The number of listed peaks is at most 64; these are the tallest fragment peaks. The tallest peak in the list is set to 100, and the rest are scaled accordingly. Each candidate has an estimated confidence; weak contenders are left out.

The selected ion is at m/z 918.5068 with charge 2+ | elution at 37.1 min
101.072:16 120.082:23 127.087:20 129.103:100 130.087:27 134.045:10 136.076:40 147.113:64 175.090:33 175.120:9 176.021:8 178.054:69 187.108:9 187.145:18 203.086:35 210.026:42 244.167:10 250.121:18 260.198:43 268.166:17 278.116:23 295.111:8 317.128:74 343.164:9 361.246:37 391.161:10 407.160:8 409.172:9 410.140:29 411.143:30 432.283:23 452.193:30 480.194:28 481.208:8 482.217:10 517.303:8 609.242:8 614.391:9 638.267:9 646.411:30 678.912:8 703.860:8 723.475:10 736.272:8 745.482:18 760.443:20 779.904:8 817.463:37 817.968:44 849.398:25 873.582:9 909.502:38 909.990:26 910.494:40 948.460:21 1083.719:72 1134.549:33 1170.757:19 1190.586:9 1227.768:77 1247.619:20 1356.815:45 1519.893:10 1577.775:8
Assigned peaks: [(129.103, "y_1-H2O"), (130.087, "y_1-NH3"), (136.076, "imm(Y)"), (147.113, "y_1"), (175.090, "a_2"), (203.086, "b_2"), (250.121, "NY-CO internal"), (260.198, "y_2"), (278.116, "NY internal"), (317.128, "b_3"), (361.246, "y_3"), (407.160, "NYE internal"), (432.283, "y_4"), (480.194, "b_4"), (609.242, "b_5"), (614.391, "y_12++"), (646.411, "y_6"), (678.912, "y_13++"), (736.272, "b_7-NH3"), (745.482, "y_7"), (760.443, "y_14++"), (779.904, "b_15-H2O++"), (817.463, "y_15++"), (817.968, "y_15++ M+1"), (873.582, "y_8"), (909.502, "p-H2O++"), (909.990, "p-NH3++"), (910.494, "p-NH3++ M+1"), (1083.719, "y_10"), (1170.757, "y_11"), (1190.586, "b_11"), (1227.768, "y_12"), (1356.815, "y_13"), (1519.893, "y_14")]
First choice: AMNYEGSPIKVTLATLK
Match confidence: 99%
Mods: none | Monoisotopic mass: 1834.9863 Da | Error: +7.0 ppm | Taxon: Homo sapiens | Precursor neutral mass: 1834.999 Da | Stretches of unproven order: A1-M2, P8-I9, T12-L13

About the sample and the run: Organism of origin: Homo sapiens. Sample details: strain: HUVEC; material: endothelial cell lysate immunoprecipitate; treatment: VEGF; time: 60 min; extract: control IP (mouse IgG); method: nanoLC-MS/MS Q Exactive, label-free DDA. These are HCD spectra.